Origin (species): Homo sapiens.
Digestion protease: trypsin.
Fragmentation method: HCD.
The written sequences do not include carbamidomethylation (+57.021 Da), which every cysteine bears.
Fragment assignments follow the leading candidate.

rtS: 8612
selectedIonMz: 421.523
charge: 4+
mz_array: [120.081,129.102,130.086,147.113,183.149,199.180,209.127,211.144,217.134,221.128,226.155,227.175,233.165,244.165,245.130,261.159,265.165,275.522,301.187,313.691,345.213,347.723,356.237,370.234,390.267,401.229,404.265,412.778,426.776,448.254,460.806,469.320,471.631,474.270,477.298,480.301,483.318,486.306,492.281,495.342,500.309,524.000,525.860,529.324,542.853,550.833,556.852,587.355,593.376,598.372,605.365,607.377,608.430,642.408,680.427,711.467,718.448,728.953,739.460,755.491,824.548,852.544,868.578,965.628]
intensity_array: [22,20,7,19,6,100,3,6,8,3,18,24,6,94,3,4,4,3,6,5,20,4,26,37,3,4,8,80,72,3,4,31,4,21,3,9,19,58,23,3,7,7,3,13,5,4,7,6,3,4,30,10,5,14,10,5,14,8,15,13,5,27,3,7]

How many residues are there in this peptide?
Peptide length = 14 residues.

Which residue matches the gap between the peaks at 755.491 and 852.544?
Between the peaks lies a gap of 97.053, matching proline (P), for which the residue mass is 97.053.

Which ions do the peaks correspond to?
y1 (147.113) | y2 (244.165) | y3 (345.213) | y4 (492.281) | y5 (605.365) | y6 (718.448) | y11(2+) (680.427) | y12(2+) (728.953) | y12(3+) (486.306) | y13(3+) (524.000) | b2 (227.175) | b6 (755.491) | b7 (852.544) | b7(2+) (426.776) | b8 (965.628) | b8(2+) (483.318) | y1-18 (129.102) | y1-17 (130.086) | y2-18 (226.155) | y4-18 (474.270) | y5-18 (587.355) | a2 (199.180) | a7 (824.548) | int(LP-28) (183.149) | int(LP) (211.144) | int(PF-28) (217.134) | int(IF-28) (233.165) | int(PF) (245.130) | int(IF) (261.159) | int(PFR) (401.229) | int(RKPL) (495.342) | int(PFRK) (529.324) | int(PFRKPL) (739.460) | imm. F (120.081)

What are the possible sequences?
- LLPFRKPLIIFTPK (prob. 99%)

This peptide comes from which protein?
2-oxoglutarate dehydrogenase-like, mitochondrial (OGDHL, Q9ULD0), residues 833 to 846; it is shared, with other genes numbering 1.

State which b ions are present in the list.
b2, b6, b7 and b8.